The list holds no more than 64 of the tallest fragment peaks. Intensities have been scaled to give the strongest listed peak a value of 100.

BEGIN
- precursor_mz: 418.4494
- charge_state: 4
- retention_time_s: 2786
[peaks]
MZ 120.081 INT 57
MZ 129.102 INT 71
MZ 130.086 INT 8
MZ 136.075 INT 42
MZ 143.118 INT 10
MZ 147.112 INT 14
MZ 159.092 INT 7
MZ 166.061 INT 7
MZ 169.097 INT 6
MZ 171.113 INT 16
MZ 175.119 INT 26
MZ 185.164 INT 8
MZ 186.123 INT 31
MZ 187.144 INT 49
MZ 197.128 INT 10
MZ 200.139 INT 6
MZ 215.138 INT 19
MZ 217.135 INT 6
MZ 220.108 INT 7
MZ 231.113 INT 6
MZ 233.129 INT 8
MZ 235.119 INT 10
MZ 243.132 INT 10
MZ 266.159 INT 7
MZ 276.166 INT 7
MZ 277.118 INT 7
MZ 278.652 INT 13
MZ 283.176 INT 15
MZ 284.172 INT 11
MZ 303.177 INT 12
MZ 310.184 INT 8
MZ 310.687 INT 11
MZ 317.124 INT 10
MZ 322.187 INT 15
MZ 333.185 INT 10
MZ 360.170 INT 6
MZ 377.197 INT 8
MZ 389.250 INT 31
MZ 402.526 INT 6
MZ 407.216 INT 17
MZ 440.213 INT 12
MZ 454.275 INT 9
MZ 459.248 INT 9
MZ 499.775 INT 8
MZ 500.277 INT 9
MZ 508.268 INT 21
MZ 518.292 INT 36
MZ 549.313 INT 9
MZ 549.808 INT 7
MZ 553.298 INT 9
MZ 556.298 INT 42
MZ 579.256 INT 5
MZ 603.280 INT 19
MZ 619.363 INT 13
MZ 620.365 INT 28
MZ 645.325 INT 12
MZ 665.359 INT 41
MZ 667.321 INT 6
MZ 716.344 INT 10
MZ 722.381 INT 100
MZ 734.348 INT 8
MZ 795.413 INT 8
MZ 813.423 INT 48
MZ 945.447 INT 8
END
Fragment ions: 120.081 = Imm-F | 136.075 = Imm-Y | 159.092 = Imm-W | 175.119 = y1 | 322.187 = y2 | 402.526 = y8^3 | 508.268 = y3 | 603.280 = y8^2 | 645.325 = y4 | 945.447 = y6
Putative IDs:
1. DNVHPYNWHWFR (confidence 65%)
2. NNVHPYNWHWFR with an M+1 precursor (confidence 25%)

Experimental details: Source species: Maribacter sp. MAR_2009_72. Protease for the digest: trypsin. Run on Q Exactive HF, fragmented with HCD.